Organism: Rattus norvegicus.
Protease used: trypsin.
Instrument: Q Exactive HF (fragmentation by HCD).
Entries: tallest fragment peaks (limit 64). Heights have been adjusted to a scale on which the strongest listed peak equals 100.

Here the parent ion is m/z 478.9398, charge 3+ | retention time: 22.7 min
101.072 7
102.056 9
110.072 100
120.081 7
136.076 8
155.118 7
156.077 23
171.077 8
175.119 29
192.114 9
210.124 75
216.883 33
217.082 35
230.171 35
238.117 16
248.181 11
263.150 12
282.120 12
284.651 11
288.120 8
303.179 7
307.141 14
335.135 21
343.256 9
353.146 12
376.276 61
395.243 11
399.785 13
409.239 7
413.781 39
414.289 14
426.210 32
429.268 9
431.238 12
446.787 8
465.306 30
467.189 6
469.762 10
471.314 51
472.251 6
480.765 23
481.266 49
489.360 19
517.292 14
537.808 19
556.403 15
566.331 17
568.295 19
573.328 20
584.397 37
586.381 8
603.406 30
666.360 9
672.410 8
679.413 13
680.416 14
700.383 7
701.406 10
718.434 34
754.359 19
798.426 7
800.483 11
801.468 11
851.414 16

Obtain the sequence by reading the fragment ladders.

The 3+ precursor at m/z 478.9398 corresponds to a neutral mass of 1433.798 Da.

Stepping through the y ions from the C-terminus, beginning from water plus a proton (19.018):
y1 175.119: +156.101 = R
y2 303.179: +128.060 = Q
y3 431.238: +128.059 = Q
y4 568.295: +137.057 = H
y? 754.359: +186.064 = perhaps W, or A + D, or E + G (order unknown)
y? 851.414: +97.055 = P
Remainder from the last y ion to MH+: 583.39 = a gap (residues unknown)

The b series is read from the N-terminus and starts from a proton (1.007):
b1 343.256: +342.249 = L/I with the terminal +229.16
b2 414.289: +71.033 = A
b3 471.314: +57.025 = G
b4 584.397: +113.083 = L/I

Together the steps give (tmt)-LAGLP[186.064 Da]HQQR, with each open stretch written as its mass. L is written for L/I.

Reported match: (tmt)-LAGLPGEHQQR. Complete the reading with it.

- GE: calculated 186.064, observed 186.064
Its calculated mass is 1433.794 Da, and the precursor gives 1433.798.

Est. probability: 0.99
Fragment ions:
imm(Q) 101.07
imm(E) 102.06
imm(H) 110.07
y1 175.12
whole tag 230.17
y4++ 284.65
y2 303.18
b1 343.26
b2 414.29
y7++ 426.21
y3 431.24
b3 471.31
a4 556.40
y4 568.30
b4 584.40
y6 754.36
y7 851.41